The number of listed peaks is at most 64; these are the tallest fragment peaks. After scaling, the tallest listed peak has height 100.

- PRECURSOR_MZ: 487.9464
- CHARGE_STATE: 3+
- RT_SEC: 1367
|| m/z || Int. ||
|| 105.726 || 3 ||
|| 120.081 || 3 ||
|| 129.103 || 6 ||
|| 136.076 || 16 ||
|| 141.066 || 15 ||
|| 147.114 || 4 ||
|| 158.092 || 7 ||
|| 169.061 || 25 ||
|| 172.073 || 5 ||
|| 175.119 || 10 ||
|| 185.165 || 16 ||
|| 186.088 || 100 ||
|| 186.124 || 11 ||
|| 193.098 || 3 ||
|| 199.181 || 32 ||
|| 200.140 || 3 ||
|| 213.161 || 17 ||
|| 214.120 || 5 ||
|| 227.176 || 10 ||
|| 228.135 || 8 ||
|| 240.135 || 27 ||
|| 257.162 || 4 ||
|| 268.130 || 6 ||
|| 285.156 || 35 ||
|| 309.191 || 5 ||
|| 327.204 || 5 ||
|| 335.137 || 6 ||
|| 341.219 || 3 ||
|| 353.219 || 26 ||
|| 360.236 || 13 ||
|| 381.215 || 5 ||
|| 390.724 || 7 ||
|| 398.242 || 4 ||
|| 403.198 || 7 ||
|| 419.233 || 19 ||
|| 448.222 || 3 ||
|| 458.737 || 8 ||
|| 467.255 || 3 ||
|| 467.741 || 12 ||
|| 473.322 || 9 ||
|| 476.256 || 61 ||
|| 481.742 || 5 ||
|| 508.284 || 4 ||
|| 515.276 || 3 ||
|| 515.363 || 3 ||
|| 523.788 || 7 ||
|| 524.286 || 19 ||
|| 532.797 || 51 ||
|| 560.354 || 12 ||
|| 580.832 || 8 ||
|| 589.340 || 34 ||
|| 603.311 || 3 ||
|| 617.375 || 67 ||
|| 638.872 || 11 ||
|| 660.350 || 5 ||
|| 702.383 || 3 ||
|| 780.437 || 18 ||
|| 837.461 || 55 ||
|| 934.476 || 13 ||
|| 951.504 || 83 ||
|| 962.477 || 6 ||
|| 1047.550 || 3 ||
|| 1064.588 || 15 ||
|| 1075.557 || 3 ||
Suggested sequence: ANVLINGYGSIGKR [confident]
PTMs: none | Molecular formula: C64H108N20O19 | Share of listed intensity explained: 86% | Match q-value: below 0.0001 | Observed mass: 1460.817 Da | Order not fixed by the main ion series: A1-N2, G12-K13
Peak annotations: Y immonium (136.08); a2 (158.09); b2-NH3 (169.06); int NG (172.07); y1 (175.12); int VL-CO (185.17); b2 (186.09); int GK (186.12); int LI-CO (199.18); int IN-CO (200.14); int VL (213.16); int NV (214.12); int LI (227.18); int IN (228.14); a3 (257.16); b3-NH3 (268.13); b3 (285.16); y6²⁺ (309.19); int NVL (327.20); int NGY (335.14); int LIN (341.22); y3 (360.24); b4-NH3 (381.22); y7²⁺ (390.72); b4 (398.24); y8²⁺ (419.23); int INGY (448.22); y9-H2O²⁺ (467.26); y9-NH3²⁺ (467.74); y4 (473.32); y9²⁺ (476.26); y10-H2O²⁺ (523.79); y10-NH3²⁺ (524.29); y10²⁺ (532.80); y5 (560.35); y11-NH3²⁺ (580.83); y11²⁺ (589.34); y6 (617.38); y12²⁺ (638.87); y7 (780.44); y8 (837.46); y9-NH3 (934.48); y9 (951.50); y10 (1064.59)

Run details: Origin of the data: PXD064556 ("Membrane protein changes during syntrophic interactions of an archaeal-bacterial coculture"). Species in the dataset: Nitratidesulfovibrio vulgaris str. Hildenborough and Methanococcus maripaludis S2. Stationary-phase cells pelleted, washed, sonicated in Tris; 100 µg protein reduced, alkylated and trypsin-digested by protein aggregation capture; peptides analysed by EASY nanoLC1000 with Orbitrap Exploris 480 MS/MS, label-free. Sample details: treatment: monoculture; material: whole cells; medium: CCMA medium, anaerobic, 37 °C; time: stationary phase. Proteins were proteolysed with trypsin. Acquisition: HCD on Orbitrap Exploris 480.